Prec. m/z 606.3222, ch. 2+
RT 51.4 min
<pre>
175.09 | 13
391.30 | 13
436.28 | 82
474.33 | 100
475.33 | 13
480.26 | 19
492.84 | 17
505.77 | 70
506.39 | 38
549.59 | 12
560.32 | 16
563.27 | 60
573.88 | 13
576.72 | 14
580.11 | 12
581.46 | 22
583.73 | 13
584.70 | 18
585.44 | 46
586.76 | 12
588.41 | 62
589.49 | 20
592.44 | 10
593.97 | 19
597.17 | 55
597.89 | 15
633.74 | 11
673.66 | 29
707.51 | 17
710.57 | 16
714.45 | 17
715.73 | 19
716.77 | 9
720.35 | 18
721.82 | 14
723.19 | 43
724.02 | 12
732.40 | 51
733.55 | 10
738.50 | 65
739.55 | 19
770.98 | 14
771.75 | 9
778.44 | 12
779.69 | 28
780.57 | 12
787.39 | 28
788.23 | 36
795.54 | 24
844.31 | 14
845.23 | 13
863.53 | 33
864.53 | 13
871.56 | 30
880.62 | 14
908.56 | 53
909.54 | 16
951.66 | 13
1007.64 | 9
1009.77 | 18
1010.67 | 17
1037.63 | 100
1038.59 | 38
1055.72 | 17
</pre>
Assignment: (pyro)-QVIREEGLER
Match probability: 98%
Mass error: -0.6 ppm
Explained intensity: 37%
Bond coverage: 5 of 9
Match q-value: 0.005
Protein match: GMP synthase [glutamine-hydrolyzing] (guaA, A6QE71)
Protein positions: 421-430
Protein's organism: Staphylococcus aureus
Observed mass: 1210.630 Da
Residues whose order the peaks leave open: Q1-R4
Fragment matches: 175.09: y1 | 474.33: y4 | 475.33: y4 13C | 480.26: b4 | 592.44: b5-17 | 597.17: prec-18(2+) | 714.45: y6-18 | 720.35: b6-18 | 732.40: y6 | 733.55: y6 13C | 738.50: b6 | 739.55: b6 13C | 778.44: b7-17 | 795.54: b7 | 908.56: b8 | 909.54: b8 13C | 1037.63: b9 | 1038.59: b9 13C

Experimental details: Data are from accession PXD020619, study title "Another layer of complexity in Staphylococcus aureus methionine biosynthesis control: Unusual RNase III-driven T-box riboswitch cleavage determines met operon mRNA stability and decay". Taxon: Staphylococcus aureus subsp. aureus str. Newman. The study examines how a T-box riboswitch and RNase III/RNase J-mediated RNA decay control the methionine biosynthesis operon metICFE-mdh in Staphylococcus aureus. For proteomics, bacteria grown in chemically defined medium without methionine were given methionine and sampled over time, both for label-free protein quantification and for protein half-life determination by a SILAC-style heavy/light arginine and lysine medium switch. Sample conditions: strain: Newman; material: cells; medium: chemically defined medium without methionine; treatment: methionine addition after methionine deprivation; dose: 10 mM methionine; time: 60 min after methionine addition; method: Orbitrap Elite, label-free. Proteins were subjected to digestion with trypsin. Fragmentation type: CID. Fragment tolerance: 0.5 m/z.